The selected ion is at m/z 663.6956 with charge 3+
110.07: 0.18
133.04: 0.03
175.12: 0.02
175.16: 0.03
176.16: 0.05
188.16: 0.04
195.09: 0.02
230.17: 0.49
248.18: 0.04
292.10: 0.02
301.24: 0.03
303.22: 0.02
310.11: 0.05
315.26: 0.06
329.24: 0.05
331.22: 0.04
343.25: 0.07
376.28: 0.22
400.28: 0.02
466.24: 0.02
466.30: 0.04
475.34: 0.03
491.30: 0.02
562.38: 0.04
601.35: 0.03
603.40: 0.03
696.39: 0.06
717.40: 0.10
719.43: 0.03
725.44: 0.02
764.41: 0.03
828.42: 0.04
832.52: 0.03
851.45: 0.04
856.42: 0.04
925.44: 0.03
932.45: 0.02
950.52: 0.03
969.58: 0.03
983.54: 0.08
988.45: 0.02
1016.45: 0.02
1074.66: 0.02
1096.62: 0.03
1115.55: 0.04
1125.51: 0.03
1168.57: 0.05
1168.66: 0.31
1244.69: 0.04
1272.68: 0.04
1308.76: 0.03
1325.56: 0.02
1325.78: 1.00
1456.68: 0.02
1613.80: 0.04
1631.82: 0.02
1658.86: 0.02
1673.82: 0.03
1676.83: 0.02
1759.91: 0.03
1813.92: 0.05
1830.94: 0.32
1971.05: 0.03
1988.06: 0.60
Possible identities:
1. (+229.16)-TYC(+57.02)FNK(+229.16)PEDK(+229.16)	medium, 70%
2. something unlisted	very low, 30%
Identified fragments: 376.28 (y1), 491.30 (y2), 717.40 (y4), 1074.66 (y5), 1658.86 (y9), 331.22 (b1), 1272.68 (b6), 1613.80 (b9), 303.22 (a1), 1244.69 (a6), 133.04 (Imm-C(cam)), 230.17 (tag ion)

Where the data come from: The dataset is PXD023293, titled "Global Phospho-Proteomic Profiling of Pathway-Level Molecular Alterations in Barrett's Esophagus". This one is from Homo sapiens. Conditions of this sample: material: esophageal biopsy; multiplexed: Barrett's esophagus, paired adjacent normal and non-Barrett's control biopsies. The proteins had been digested by trypsin. These spectra were measured on Q Exactive HF-X. Multiply charged fragments may be listed at their singly charged m/z, since the data were charge-deconvoluted.